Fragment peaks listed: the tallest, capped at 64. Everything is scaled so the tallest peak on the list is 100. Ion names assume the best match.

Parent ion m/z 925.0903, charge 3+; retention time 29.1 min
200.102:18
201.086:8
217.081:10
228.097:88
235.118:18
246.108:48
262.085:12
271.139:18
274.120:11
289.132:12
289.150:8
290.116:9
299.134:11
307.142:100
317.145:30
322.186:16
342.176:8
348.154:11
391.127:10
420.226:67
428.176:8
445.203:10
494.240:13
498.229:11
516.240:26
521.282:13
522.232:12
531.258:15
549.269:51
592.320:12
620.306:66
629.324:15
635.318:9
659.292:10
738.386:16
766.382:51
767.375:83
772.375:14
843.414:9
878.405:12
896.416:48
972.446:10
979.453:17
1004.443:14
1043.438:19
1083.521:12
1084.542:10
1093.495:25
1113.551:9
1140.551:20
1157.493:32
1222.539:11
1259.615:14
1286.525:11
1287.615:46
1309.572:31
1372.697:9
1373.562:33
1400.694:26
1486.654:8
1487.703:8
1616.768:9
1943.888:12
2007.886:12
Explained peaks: 307.14: y2 +C(+57.02)K | 420.23: y3 +L | 549.27: y4 +E | 620.31: y5 +A | 767.38: y6 +F | 896.42: y7 +E | 522.23: y8++ +M(+15.99) | 1157.49: y9 +N | 1286.53: y10 +E | 1373.56: y11 +S | 1486.65: y12 +L | 2007.89: y17 | 1004.44: y17++ | 246.11: b3 +SSA | 317.15: b4 +A | 445.20: b5 +Q | 516.24: b6 +A | 629.32: b7 +I | 766.38: b8 +H | 1083.52: b11 +PGY | 1140.55: b12 +G | 1287.62: b13 +F | 1400.69: b14 +L | 1616.77: b16 +SE | 289.13: y2-H2O | 290.12: y2-NH3 | 531.26: y4-H2O | 878.41: y7-H2O | 979.45: y8-CH4SO | 1093.50: y9-CH4SO | 1222.54: y10-CH4SO | 1309.57: y11-CH4SO | 1943.89: y17-CH4SO | 972.45: y17-CH4SO++ | 228.10: b3-H2O | 299.13: b4-H2O | 428.18: b5-NH3 | 498.23: b6-H2O | 289.15: a4 | 738.39: a8 | 1259.62: a13 | 1372.70: a14 | 200.10: int(AQ) | 201.09: int(AE) | 217.08: int(SE) | 235.12: int(HP) | 262.09: int(NM(+15.99)) | 271.14: int(AAQ) | 274.12: int(LC(+57.02)) | 322.19: int(AIH) | 342.18: int(AAQA) | 348.15: int(EFA) | 391.13: int(ENM(+15.99)) | 635.32: int(PGYGFL)
Sequence: SSAAQAIHPGYGFLSENM(+15.99)EFAELC(+57.02)K
Chance of being right: 99%
Next best: none
Modifications: oxidation on M18 and carbamidomethylation on C24
Formula: C121H181N31O40S2
Theoretical neutral mass: 2772.2524 Da
Mass error: -1.2 ppm
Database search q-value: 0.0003
Taxon: Mus musculus
Precursor neutral mass: 2772.249 Da

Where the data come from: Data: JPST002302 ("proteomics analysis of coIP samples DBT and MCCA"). Source organism: Mus musculus. Sample conditions: genotype: wild type; treatment: anti-MCCA antibody pull-down. The protease used was trypsin. Measured on Q Exactive (HCD).